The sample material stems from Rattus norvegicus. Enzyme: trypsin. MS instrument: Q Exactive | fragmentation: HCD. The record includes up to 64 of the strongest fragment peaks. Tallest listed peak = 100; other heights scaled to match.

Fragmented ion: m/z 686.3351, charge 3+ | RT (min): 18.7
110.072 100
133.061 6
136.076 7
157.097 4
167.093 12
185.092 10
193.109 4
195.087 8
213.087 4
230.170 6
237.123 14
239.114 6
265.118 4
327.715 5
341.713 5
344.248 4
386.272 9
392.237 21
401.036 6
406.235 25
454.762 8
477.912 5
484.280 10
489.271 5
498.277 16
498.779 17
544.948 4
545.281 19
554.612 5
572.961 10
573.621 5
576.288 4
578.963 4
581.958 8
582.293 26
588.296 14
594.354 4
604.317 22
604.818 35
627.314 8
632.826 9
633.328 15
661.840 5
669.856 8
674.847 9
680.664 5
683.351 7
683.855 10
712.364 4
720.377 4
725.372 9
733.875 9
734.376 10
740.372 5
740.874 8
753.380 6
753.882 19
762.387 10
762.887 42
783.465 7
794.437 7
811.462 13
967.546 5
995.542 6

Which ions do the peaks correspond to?
133.06 y(1), 386.27 b(1), 341.71 b(5)^2+, 811.46 b(6), 406.24 b(6)^2+, 454.76 b(7)^2+, 995.54 b(8), 498.28 b(8)^2+, 604.32 b(10)^2+, 632.83 b(11)^2+, 683.35 b(12)^2+, 733.88 b(13)^2+, 762.39 b(14)^2+, 594.35 b(4)-NH3, 794.44 b(6)-NH3, 489.27 b(8)-H2O^2+, 753.38 b(14)-H2O^2+, 783.47 a(6), 967.55 a(8), 680.66 prec-NH3^3+, 157.10 internal PS-CO, 167.09 internal GH-CO, 185.09 internal PS, 195.09 internal GH, 213.09 internal PD, 237.12 internal TY-CO, 239.11 internal HT, 265.12 internal TY, 110.07 Imm-H, 136.08 Imm-Y, 230.17 tag ion, 498.78 b(8)^2+ isotope, 683.86 b(12)^2+ isotope, 734.38 b(13)^2+ isotope

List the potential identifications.
[+229.1629]-RPGAAEPSPDGTTGHTYN [very strong]

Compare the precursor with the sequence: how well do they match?
The calculated m/z is 686.3344, so the error is +1.1 ppm.